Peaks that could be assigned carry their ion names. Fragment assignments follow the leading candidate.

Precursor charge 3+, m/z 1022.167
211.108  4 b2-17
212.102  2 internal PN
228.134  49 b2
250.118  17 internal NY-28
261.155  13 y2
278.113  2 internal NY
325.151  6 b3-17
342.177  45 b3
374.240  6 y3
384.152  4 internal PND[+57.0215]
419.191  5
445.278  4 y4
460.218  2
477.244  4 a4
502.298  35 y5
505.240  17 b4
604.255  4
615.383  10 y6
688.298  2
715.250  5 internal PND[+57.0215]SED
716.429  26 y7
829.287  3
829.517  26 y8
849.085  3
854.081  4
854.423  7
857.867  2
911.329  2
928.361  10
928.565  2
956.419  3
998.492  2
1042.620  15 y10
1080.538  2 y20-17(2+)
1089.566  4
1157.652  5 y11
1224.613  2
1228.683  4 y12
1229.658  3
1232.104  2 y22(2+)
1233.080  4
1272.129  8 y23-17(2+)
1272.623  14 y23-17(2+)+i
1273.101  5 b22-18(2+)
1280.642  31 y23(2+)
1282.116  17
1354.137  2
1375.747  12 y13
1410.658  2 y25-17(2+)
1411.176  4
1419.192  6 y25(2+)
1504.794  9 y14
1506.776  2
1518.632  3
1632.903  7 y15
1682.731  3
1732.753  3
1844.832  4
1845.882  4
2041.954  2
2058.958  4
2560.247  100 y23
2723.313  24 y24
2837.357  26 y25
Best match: NINYPND[+57.0215]SEDNVKEFADNVITIGAINK
Chance of being right: 0.25
Alternative assignments: NINYPNDSED[+57.0215]NVKEFADNVITIGAINK [0.25]; NINYPNDSE[+57.0215]DNVKEFADNVITIGAINK [0.20]; something unlisted [0.30]

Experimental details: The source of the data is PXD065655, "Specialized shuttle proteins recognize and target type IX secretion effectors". The sample material stems from Flavobacterium johnsoniae. Sample details: strain: CJ1827 (streptomycin-resistant derivative of ATCC 17061); material: cell lysate; medium: Casitone Yeast Extract (CYE); extract: anti-GFP co-immunoprecipitation after DSSO cross-linking. Digestion was done with trypsin. Spectra were acquired on Q Exactive Plus. Processing: isotope clusters collapsed and converted to charge 1; other peaks left as measured.